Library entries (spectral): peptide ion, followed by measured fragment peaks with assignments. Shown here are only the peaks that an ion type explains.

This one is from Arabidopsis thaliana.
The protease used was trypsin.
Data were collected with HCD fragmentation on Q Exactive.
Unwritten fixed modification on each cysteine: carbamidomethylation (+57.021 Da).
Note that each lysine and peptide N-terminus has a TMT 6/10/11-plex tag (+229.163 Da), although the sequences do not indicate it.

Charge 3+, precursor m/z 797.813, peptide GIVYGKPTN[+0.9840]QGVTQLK
230.17 42 tag ion
287.19 8 b1
372.28 7 a2
376.28 24 y1
400.27 16 b2
489.36 13 y2
499.34 15 b3
538.85 26 b6²⁺
617.42 7 y3
637.90 9 b8²⁺
662.41 7 b4
695.41 100 b9²⁺
718.47 17 y4
759.44 8 b10²⁺
787.95 7 b11²⁺
788.46 8 b11²⁺ isotope
788.96 13 b11²⁺ 2nd isotope
791.81 7 precursor-H2O³⁺
837.49 11 b12²⁺
865.52 8 y12²⁺
874.56 13 y6
947.04 11 y13²⁺
985.59 12 y7-NH3
996.59 6 y14²⁺
1002.61 51 y7
1117.65 48 y8
1315.74 12 y10
Match probability: 99%